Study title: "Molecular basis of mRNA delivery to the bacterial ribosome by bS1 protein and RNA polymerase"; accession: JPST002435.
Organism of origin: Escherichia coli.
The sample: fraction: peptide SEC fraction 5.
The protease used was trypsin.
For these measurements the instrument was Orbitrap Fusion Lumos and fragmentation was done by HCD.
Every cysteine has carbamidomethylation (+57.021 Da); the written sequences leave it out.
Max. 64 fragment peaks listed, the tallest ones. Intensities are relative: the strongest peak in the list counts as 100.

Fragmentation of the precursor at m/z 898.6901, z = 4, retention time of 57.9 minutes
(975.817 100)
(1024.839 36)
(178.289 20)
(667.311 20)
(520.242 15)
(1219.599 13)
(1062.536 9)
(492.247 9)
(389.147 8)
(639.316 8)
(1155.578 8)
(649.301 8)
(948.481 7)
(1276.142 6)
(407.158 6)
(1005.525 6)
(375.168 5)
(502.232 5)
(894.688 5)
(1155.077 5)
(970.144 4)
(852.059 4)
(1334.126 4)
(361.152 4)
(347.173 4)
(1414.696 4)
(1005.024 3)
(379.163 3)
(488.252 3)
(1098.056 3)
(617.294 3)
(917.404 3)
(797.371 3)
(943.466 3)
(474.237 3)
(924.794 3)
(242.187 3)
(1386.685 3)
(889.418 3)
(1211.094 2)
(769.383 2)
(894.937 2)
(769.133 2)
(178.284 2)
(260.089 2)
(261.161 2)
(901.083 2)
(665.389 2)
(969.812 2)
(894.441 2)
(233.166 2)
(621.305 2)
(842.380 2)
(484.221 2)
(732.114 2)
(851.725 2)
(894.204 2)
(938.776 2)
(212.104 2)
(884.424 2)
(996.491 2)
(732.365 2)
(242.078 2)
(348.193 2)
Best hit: N[Deamidated]GSFLFPGGYIENADLSSYRPITSHSDEYLIK [90%]
Formula: C163H239N39O53
Mass error: +3.0 ppm
Cleavages seen: 13 of 31
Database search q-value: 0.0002
Protein match: Hydrogenase-2 large chain (hybC, P0ACE1)
Precursor neutral mass: 3590.731 Da
Order not fixed by the main ion series: N1-S3, G8-Y10, S17-D27, E28-K32
Fragment matches: 975.817: y26^3+, 1024.839: y27^3+, 667.311: b6, 520.242: b5, 1219.599: y21^2+, 1062.536: y18^2+, 492.247: a5, 389.147: b4-H2O, 639.316: a6, 1155.578: y20^2+ 13C, 649.301: b6-H2O, 948.481: y16^2+, 1276.142: y22^2+, 407.158: b4, 1005.525: y17^2+ 13C, 375.168: internal-PGGY, 502.232: b5-H2O, 894.688: prec-NH3^4+ 13C, 1155.077: y20^2+, 1414.696: y25^2+, 1005.024: y17^2+, 379.163: a4, 488.252: internal-PGGYI, 1098.056: y19^2+, 617.294: internal-PGGYIE, 943.466: y25^3+, 242.187: y2-H2O, 1211.094: y21-NH3^2+, 894.937: prec-NH3^4+ 13C2, 260.089: b3, 261.161: internal-FL, 665.389: y5, 894.441: prec-NH3^4+, 233.166: internal-FL-CO, 212.104: internal-PGG, 242.078: b3-H2O, 348.193: internal-SFL